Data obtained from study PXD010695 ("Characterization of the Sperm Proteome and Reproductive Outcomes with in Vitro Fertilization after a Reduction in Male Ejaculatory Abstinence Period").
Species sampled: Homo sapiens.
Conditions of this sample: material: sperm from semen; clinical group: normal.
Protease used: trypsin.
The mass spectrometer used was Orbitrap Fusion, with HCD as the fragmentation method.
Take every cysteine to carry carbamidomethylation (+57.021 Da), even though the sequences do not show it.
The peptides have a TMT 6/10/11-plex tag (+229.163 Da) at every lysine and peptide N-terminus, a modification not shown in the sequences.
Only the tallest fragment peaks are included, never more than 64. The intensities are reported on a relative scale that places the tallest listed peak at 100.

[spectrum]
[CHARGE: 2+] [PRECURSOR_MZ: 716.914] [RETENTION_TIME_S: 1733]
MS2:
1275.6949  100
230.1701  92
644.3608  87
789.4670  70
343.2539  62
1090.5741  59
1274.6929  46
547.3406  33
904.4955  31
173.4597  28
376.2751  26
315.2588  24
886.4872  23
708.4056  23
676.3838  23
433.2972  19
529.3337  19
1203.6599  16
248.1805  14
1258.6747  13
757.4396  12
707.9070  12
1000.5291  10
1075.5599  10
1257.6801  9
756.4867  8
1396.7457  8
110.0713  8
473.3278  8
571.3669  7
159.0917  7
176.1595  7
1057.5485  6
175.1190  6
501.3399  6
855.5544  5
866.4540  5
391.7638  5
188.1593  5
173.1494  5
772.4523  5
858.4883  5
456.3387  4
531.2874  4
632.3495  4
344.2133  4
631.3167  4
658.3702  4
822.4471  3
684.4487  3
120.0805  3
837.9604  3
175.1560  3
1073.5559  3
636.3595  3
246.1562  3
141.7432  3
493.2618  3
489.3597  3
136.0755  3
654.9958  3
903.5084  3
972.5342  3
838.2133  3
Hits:
1) LWDLENGK, probability 99%
Mods: only the fixed ones
Formula: C60[13C]8H107N13[15N]2O18
Calculated monoisotopic mass: 1431.8128 Da
Protein's organism: Homo sapiens
Peak labels:
mz,ion
159.0917,imm(W)
230.1701,tag ion
315.2588,a1
343.2539,b1
376.2751,y1
433.2972,y2
501.3399,a2
529.3337,b2
547.3406,y3
644.3608,b3
658.3702,y4-H2O
676.3838,y4
707.9070,precursor-H2O++
708.4056,precursor-NH3++
757.4396,b4
789.4670,y5
858.4883,a5
886.4872,b5
904.4955,y6
972.5342,a6
1000.5291,b6
1057.5485,b7
1073.5559,y7-NH3
1090.5741,y7